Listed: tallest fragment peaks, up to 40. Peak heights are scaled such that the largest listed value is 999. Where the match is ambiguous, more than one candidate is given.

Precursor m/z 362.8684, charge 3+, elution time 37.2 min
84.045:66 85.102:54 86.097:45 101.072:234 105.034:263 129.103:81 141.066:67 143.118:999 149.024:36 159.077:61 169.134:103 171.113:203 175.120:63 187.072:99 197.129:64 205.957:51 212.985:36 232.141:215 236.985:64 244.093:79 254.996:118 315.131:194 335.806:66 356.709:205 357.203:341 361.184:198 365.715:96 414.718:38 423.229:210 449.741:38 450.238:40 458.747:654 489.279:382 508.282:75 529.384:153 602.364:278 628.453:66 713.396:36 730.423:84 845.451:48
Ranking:
1) AVADQLKEGR - 99%
PTMs: none; Error: +0.4 ppm; Matched intensity: 80%; Bonds covered: 9 of 9; Precursor neutral mass: 1085.583 Da
Peak labels: {"a2": 143.118, "y8²⁺": 458.747, "y4": 489.279, "y6-NH3²⁺": 357.203, "y5": 602.364, "Imm-Q": 101.072, "y2": 232.141, "y7²⁺": 423.229, "y6-H2O²⁺": 356.709, "b2": 171.113, "y3": 361.184, "internal-ADQ": 315.131, "internal-AD": 187.072, "y6²⁺": 365.715, "y6": 730.423, "internal-DQ": 244.093, "y9²⁺": 508.282, "Imm-E-H2O": 84.045, "y1": 175.120, "internal-AD-CO": 159.077, "y7": 845.451, "Imm-L/I": 86.097, "y8-NH3²⁺": 450.238, "y8-H2O²⁺": 449.741, "y7-NH3²⁺": 414.718, "y6-NH3": 713.396}

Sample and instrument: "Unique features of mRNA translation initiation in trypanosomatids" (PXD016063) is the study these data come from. The study covers Leishmania tarentolae and Trypanosoma cruzi strain CL Brener. Proteins were proteolysed with trypsin. Instrument = Q Exactive.